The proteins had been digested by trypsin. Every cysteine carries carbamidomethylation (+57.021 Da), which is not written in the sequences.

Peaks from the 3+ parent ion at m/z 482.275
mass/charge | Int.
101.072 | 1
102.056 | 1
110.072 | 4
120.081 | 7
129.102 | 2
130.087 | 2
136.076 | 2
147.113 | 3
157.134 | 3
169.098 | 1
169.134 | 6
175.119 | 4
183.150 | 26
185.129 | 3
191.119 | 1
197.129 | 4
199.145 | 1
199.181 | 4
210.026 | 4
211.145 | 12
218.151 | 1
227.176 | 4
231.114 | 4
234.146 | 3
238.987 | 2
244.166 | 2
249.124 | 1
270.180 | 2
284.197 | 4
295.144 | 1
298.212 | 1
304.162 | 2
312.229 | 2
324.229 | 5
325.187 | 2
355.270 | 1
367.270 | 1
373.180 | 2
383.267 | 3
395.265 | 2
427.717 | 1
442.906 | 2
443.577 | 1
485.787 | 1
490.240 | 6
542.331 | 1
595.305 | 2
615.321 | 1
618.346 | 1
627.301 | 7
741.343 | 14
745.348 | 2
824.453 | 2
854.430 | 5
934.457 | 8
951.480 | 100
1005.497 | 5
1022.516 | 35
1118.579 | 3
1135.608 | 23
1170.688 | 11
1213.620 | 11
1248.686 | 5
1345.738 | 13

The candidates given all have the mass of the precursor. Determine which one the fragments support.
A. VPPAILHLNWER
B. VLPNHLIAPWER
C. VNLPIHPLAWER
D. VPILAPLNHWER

Candidate D. The b and y ion matches total 8 for A, 5 for B, 4 for C and 13 for D.

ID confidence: secure
Identified fragments: 102.056: Imm-E | 110.072: Imm-H | 157.134: internal LA-CO | 169.098: internal AP | 169.134: a2 | 175.119: y1 | 183.150: internal PI-CO | 185.129: internal LA | 197.129: b2 | 199.181: internal IL-CO | 211.145: internal PI | 227.176: internal IL | 298.212: internal ILA | 304.162: y2 | 324.229: internal PIL | 325.187: internal PLN | 395.265: internal PILA | 427.717: y6 2+ | 490.240: y3 | 627.301: y4 | 741.343: y5 | 854.430: y6 | 934.457: y7-NH3 | 951.480: y7 | 1005.497: y8-NH3 | 1022.516: y8 | 1118.579: y9-NH3 | 1135.608: y9 | 1248.686: y10 | 1345.738: y11